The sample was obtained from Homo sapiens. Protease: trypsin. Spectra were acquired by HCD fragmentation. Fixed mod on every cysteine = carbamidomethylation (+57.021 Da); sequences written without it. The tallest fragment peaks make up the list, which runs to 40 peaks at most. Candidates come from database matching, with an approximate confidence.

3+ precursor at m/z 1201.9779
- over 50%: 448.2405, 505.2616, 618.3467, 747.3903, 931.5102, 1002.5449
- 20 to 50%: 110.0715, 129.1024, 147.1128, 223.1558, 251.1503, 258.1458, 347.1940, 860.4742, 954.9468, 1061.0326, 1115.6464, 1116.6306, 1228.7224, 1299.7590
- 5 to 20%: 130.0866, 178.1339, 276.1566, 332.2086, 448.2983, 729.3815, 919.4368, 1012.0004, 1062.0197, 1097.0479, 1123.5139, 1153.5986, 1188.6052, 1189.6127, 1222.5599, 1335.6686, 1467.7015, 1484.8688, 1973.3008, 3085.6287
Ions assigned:
147.1128,y1
276.1566,y2
347.1940,y3
448.2405,y4
505.2616,y5
618.3467,y6
747.3903,y7
860.4742,y8
931.5102,y9
1002.5449,y10
1115.6464,y11
1228.7224,y12
1299.7590,y13
251.1503,b2
1123.5139,b10
1335.6686,b12
919.4368,b16(2+)
954.9468,b17(2+)
1061.0326,b19(2+)
1188.6052,b22(2+)
129.1024,y1-H2O
130.0866,y1-NH3
258.1458,y2-H2O
729.3815,y7-H2O
332.2086,b3-H2O
223.1558,a2
110.0715,imm. H
Candidate sequences: {"HLVTM[+15.9949]ATSEHVIMQNEALVALALIAALELGTAEK": 0.95}
Modifications: oxidation on M5
Calculated monoisotopic mass: 3602.9052 Da
Matched intensity: 87%
Bonds covered: 19 of 33
From protein: Rap1 GTPase-GDP dissociation stimulator 1 (RAP1GDS1, P52306)
Protein's organism: Homo sapiens
Measured neutral mass: 3602.912 Da